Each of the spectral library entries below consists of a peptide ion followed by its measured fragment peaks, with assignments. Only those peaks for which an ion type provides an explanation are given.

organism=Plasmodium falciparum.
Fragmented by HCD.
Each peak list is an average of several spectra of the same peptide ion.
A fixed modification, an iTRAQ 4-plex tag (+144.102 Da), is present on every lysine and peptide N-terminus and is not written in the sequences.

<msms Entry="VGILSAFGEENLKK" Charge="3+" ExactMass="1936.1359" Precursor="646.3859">
<mz_values>143.118 145.108 171.113 216.182 244.178 291.215 301.199 386.289 395.774 414.284 460.295 527.368 553.327 563.413 596.390 614.401 626.861 662.381 667.428 685.438 705.896 762.438 790.542 847.497 1105.647</mz_values>
<intensity_values>18 87 12 18 17 100 34 52 18 64 16 27 20 33 18 14 27 15 13 14 25 19 14 11 21</intensity_values>
<ann>"internal-GI-CO" "cleaved tag" "internal-GI" "a1" "b1" "y1" "b2" "a3" "y4²⁺" "b3" "y5²⁺" "b4" "y7²⁺" "y2" "b5-H2O" "b5" "y8²⁺" "y9²⁺" "b6-H2O" "b6" "y10²⁺" "y11²⁺" "y4" "y13²⁺" "y7"</ann>
</msms>
Estimated confidence: 0.99